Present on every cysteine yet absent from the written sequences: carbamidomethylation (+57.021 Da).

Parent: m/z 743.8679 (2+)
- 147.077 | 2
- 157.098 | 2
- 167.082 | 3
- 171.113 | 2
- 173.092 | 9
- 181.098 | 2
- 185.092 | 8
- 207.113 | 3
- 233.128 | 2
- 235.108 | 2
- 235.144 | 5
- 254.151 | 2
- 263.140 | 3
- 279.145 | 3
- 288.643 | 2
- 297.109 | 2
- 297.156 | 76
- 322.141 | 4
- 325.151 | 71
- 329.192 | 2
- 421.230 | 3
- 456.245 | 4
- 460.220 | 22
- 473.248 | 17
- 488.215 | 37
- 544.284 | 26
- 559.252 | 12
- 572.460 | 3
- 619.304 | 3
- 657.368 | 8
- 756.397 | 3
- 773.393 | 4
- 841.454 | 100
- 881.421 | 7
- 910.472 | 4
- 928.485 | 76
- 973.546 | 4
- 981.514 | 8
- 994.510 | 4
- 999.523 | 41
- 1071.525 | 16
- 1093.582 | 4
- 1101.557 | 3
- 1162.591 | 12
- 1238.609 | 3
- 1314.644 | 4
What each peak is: {"y2 +PG": 173.092, "y3 +R": 329.192, "y5 +GS": 473.248, "y6 +A": 544.284, "y7 +I": 657.368, "y9 +PS": 841.454, "y9++": 421.230, "y10 +S": 928.485, "y11 +A": 999.523, "y12 +Y": 1162.591, "b4": 325.151, "b5 +Y": 488.215, "b6 +A": 559.252, "b14": 1314.644, "y10-H2O": 910.472, "y11-H2O": 981.514, "a4": 297.156, "a5": 460.220, "internal GV": 157.098, "internal SP-H2O": 167.082, "internal SP": 185.092, "internal YA-CO": 207.113, "internal YA": 235.108, "internal VY-CO": 235.144, "internal VY": 263.140, "internal YAS": 322.141}
Putative peptide: [-17.0265]-QGGVYASPSIAGSRPG, 0.99
Formula: C64H99N19O22; Calculated monoisotopic mass: 1485.7212 Da; Precursor error: +0.0 ppm; Matched intensity: 88%; Bonds covered: 9 of 15; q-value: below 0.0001; Taxon: Mus musculus; Stretches of unproven order: Q1-V4, P8-S9, G12-S13, P15-G16

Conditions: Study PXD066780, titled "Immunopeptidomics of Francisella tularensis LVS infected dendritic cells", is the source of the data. A protease was not used on the sample before the peptides were measured. Note that the instrument was Q Exactive.